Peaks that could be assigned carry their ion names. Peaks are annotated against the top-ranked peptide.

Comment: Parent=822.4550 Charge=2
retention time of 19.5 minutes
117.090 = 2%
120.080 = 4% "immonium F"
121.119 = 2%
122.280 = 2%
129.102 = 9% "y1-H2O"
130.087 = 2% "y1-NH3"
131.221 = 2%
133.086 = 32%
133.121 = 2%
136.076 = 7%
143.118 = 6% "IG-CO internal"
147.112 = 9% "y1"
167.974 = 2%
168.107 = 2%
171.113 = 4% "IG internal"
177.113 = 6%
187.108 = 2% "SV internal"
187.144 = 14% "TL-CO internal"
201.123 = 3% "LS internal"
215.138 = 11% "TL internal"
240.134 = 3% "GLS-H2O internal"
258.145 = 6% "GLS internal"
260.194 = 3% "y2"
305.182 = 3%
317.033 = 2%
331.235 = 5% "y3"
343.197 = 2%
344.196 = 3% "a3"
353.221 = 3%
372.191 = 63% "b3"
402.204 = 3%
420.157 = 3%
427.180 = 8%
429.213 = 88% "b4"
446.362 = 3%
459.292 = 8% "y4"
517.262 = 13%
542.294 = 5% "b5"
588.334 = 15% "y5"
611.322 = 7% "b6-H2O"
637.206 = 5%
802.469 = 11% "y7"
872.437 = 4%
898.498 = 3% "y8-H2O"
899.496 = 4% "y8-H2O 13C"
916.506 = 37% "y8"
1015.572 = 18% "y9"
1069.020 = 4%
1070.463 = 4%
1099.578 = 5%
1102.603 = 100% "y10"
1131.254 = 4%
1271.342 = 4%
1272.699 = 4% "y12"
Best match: [Gln->pyro-Glu]-QFIGLSVNTLEQALK (prob. 99%)
Modifications: cyclisation to pyroglutamate on the N-terminus | Formula: C75H122N18O23 | Theoretical neutral mass: 1642.8930 Da | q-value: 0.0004 | Order not fixed by the main ion series: Q1-I3, T9-L10

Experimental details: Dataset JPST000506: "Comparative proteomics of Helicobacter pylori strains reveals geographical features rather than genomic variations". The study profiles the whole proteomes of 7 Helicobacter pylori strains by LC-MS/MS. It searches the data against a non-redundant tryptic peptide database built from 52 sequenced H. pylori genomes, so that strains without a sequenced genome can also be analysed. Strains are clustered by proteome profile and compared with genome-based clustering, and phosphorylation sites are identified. Experimental condition: organism: Helicobacter pylori. The proteins underwent trypsin digestion.